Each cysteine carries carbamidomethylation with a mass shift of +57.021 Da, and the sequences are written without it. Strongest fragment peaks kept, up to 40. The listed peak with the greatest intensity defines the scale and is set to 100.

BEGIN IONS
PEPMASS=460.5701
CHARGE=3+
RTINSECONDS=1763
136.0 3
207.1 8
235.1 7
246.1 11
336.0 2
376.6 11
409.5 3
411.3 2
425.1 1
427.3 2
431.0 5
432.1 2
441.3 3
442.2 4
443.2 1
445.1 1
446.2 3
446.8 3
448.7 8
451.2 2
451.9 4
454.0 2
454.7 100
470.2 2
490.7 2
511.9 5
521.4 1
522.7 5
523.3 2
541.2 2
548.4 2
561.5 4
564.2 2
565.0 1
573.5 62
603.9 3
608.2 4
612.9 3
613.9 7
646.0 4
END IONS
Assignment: AYTFKVEASNLH, 85%
PTMs: none
Chemical formula: C63H94N16O19
Theoretical neutral mass: 1378.6881 Da
Mass error: +0.3 ppm
Intensity explained: 64%
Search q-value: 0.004
Neutral mass: 1378.688 Da
Residues the ladder does not order: A1-Y2, F4-E7, A8-L11
Fragment ions:
y5: 541.2
y9^2+: 522.7
y10^2+: 573.5
b2: 235.1
b11^2+: 612.9
a2: 207.1
precursor-H2O^3+: 454.7
Imm-Y: 136.0

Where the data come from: Recorded for this sample: run type: standard; material: synthetic tryptic peptide pool. The spectra come from Orbitrap Fusion ETD, and fragmentation was by CID. Low-resolution MS/MS; allow 0.5 m/z on fragment masses. Origin: chemical peptide synthesis.